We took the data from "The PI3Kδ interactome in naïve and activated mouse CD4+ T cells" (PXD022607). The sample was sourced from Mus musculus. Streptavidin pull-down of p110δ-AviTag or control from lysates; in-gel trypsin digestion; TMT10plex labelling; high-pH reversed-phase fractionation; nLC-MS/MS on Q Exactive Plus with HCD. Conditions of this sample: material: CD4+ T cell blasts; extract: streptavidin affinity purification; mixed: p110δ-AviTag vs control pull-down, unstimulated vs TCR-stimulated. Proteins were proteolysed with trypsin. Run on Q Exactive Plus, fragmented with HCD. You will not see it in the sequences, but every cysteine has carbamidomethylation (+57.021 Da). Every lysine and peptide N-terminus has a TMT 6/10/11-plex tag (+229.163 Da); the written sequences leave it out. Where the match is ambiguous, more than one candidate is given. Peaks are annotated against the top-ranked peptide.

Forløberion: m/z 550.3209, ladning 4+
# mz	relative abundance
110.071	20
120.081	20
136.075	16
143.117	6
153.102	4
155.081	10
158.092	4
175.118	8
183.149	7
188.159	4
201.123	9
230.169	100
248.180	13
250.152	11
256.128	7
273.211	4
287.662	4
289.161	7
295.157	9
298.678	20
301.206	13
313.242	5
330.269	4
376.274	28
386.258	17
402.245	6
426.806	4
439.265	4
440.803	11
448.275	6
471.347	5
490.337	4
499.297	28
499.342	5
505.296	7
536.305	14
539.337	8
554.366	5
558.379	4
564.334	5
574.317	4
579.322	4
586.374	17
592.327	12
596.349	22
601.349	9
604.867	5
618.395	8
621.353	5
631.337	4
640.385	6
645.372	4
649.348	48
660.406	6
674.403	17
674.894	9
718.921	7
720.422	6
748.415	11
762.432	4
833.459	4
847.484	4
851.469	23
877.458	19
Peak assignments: y1 +R 175.118, y3 +GG 289.161, y4 +I 402.245, y5 +P 499.297, y5^2 250.152, y6 +P 596.349, y6^2 298.678, y9 +PGT 851.469, y10^2 +K 604.867, y12^2 +DI 718.921, y15^2 +SGI 847.484, b1 +A 301.206, b2 +F 448.275, b3 +G 505.296, b4 +S 592.327, b5 +G 649.348, b6 +I 762.432, b7 +D 877.458, b9^2 +IK 674.403, y1-NH3 158.092, y6-NH3 579.322, y9-H2O 833.459, b4-H2O 574.317, b5-H2O 631.337, a1 273.211, a4 564.334, a5 621.353, int(PG) 155.081, int(PGT) 256.128, int(IK) 471.347, int(DIK) 586.374, imm. F 120.081, whole tag 230.169
Best hit: AFGSGIDIKPGTPPIGGR
Certainty: confident, 99%
Modified residues: only the fixed ones
Molecular formula: C94[13C]8H166N24[15N]2O27
Cleavages seen: 14 of 17
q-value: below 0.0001
Protein match: Protein PRRC2C (Prrc2c, Q3TLH4)
Position in protein: 2614-2631
Species: Mus musculus
Precursor neutral mass: 2197.254 Da